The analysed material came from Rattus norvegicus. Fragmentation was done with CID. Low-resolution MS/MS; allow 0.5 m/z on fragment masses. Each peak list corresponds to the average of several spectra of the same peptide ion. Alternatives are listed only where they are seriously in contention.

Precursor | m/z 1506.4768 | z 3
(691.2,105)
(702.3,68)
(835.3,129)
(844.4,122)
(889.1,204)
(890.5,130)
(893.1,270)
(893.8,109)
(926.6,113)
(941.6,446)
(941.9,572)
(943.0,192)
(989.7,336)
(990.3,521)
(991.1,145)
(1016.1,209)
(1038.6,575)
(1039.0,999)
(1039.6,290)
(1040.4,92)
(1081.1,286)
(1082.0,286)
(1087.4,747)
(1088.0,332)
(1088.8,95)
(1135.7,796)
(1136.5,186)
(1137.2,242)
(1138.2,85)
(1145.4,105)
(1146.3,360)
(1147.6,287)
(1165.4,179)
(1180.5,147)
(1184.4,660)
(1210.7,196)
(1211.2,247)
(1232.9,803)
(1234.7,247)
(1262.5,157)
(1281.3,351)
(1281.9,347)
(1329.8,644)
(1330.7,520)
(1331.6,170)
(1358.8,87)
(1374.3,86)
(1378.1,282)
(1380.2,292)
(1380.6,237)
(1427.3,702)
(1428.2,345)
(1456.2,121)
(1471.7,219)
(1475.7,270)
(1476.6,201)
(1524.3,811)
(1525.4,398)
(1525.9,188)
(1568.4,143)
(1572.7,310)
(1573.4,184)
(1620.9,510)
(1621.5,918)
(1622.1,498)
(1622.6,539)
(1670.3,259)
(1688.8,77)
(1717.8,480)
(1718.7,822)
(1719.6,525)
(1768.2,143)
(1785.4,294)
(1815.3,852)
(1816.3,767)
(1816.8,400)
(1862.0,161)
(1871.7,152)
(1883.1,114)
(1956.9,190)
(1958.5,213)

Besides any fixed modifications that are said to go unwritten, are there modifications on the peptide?
The answer is no.

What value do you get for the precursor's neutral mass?
A neutral mass of 4516.409 Da follows from (m/z − 1.00728) × 3.

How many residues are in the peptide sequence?
Peptide length = 45 residues.

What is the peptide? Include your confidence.
SSSLDISAQPPPPPPPPPPPPPPPPPPPPPPLPPATSPKPPTYPK
Match confidence: secure, 99%
Other contenders: none in contention

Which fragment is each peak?
* 691.2 = y13²⁺
* 702.3 = y6
* 893.1 = y17²⁺
* 941.6 = y18²⁺
* 990.3 = y19²⁺
* 1038.6 = y20²⁺
* 1081.1 = y32³⁺
* 1087.4 = y21²⁺
* 1135.7 = y22²⁺
* 1180.5 = b12
* 1184.4 = y23²⁺
* 1210.7 = y36³⁺
* 1232.9 = y24²⁺
* 1281.3 = y25²⁺
* 1329.8 = y26²⁺
* 1378.1 = y27²⁺
* 1380.6 = y13
* 1471.7 = b15
* 1475.7 = y29²⁺ or y14-H2O
* 1524.3 = y30²⁺
* 1572.7 = y31²⁺
* 1620.9 = y32²⁺
* 1717.8 = y34²⁺
* 1815.3 = y36²⁺
* 1956.9 = b20 or b40²⁺
* 1958.5 = y39²⁺

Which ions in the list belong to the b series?
b12 and b15.